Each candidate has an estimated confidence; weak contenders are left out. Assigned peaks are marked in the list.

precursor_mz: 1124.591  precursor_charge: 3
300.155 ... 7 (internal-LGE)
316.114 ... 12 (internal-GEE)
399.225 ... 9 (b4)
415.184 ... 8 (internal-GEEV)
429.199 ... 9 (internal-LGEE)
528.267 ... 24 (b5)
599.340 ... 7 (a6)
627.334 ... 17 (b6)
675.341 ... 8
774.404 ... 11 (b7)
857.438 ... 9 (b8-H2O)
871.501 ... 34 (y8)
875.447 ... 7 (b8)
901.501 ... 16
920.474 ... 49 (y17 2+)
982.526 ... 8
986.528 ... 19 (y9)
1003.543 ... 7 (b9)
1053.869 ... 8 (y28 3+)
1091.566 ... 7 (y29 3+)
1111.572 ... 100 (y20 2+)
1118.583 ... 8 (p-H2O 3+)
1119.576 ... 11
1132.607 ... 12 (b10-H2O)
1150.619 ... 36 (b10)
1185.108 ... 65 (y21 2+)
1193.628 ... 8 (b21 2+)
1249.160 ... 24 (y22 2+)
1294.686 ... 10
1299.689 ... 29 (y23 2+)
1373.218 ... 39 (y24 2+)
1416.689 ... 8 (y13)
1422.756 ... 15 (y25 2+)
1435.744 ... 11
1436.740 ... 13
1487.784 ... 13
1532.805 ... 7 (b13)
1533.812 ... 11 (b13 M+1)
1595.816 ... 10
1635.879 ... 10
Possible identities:
1) VLGEEVFTKFPWVPGIRPMSDDGAELVLNR	very likely
Intensity explained: 85% | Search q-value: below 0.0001 | From protein: Peptidase, M20 (Glutamate carboxypeptidase) family (MXAN_0543, Q1DEW1) | Residues: 333-362 | Species: Myxococcus xanthus | Measured neutral mass: 3370.751 Da | Residues the ladder does not order: G3-E4, P11-V13, P14-R17, P18-D21, G23-R30

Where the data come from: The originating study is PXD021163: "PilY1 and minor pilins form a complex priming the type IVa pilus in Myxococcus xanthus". Sampled organism(s): Myxococcus xanthus DK 1622. Conditions of this sample: strain: DK1622 derivative. Protease: trypsin. Run on Q Exactive.